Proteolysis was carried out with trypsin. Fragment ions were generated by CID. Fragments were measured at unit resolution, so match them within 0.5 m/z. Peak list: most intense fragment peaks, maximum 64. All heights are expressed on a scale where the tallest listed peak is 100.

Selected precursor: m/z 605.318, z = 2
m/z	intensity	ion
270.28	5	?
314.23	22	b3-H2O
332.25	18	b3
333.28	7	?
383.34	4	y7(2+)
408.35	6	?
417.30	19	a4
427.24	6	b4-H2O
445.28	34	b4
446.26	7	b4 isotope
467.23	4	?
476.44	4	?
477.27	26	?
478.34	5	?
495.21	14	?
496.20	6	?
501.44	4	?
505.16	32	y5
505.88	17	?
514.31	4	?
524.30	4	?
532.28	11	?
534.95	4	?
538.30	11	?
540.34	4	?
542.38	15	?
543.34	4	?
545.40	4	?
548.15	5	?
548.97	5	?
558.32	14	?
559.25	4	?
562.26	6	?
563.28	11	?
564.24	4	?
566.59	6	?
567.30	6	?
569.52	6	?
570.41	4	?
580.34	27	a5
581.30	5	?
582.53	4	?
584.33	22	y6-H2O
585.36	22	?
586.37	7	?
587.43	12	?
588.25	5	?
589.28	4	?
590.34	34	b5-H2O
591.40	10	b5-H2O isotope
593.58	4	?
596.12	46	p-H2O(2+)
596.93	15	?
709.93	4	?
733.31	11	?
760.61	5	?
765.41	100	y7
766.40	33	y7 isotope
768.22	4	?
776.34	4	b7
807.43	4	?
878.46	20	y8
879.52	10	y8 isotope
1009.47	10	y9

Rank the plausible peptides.
LSMLYPATTGR
Est. probability: 0.99
Runners-up: none

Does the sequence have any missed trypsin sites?
The peptide contains none.

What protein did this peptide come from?
Thioredoxin domain-containing protein (A0A8W8LA78), residues 141 to 151; number of other genes with the same peptide: 3.

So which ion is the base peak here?
It is y7 at m/z 765.41: the last 7 residues (YPATTGR), charge 1+.

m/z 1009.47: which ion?
That's y9 at m/z 1009.47, in other words the last 9 residues (MLYPATTGR), charge 1+.